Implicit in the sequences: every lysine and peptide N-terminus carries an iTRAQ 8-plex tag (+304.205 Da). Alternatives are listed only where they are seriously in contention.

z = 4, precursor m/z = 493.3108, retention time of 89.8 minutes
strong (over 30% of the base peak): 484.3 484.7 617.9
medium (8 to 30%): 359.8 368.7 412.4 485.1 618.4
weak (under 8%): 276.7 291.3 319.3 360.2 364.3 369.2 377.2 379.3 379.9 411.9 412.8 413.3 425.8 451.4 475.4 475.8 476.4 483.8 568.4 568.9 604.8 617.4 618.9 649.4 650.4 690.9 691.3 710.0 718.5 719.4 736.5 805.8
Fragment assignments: 451.4 is y1 +K; 736.5 is y4 +PST; 368.7 is y4^2; 617.4 is y8^2; 475.4 is b3^2 +KLV; 568.4 is b4^2 +W; 618.4 is b5^2 +V; 710.0 is b7^2 +PS; 359.8 is y4-H2O^2
Interpretation: KLVWVPSTK
Confidence: high, 99%
PTMs: only the fixed ones; Monoisotopic mass: 1969.2492 Da; Mass error: -17.8 ppm; Intensity explained: 17%; Order taken from the database: L2-V3, P6-S7

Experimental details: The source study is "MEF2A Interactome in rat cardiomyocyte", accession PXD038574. Taxonomy: Rattus norvegicus. Proteins were cut into peptides with trypsin. The mass spectrometer used was Orbitrap Fusion, with CID as the fragmentation method. Fragment m/z values are accurate only to about 0.5.